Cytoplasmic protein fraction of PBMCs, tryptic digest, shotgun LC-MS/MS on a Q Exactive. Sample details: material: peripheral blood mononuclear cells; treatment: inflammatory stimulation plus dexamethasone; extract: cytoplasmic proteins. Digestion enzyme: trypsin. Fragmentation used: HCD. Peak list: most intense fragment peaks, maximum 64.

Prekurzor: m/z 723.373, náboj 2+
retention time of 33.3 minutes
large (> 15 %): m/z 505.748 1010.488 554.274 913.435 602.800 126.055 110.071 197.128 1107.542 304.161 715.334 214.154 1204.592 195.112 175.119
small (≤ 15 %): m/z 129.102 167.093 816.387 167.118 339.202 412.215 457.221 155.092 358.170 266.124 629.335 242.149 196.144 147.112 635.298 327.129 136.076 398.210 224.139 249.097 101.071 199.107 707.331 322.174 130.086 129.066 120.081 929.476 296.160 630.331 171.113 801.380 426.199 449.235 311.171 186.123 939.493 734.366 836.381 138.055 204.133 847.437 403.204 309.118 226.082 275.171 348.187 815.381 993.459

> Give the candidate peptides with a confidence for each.
1. QLPPPPTPANEER	confident, 99%

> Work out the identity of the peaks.
a1	101.071
int PP-CO	167.118
int PT-CO	171.113
y1	175.119
int PP	195.112
int PT	199.107
a2	214.154
b2-H2O	224.139
b2	242.149
int PPT	296.160
y2	304.161
b3-NH3	322.174
b3	339.202
y6^2	358.170
y8^2	457.221
y9^2	505.748
y10^2	554.274
y11^2	602.800
y6	715.334
y7	816.387
y8	913.435
y9-NH3	993.459
y9	1010.488
y10	1107.542
y11	1204.592

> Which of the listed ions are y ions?
y1, y2, y6, y7, y8, y9, y10 and y11.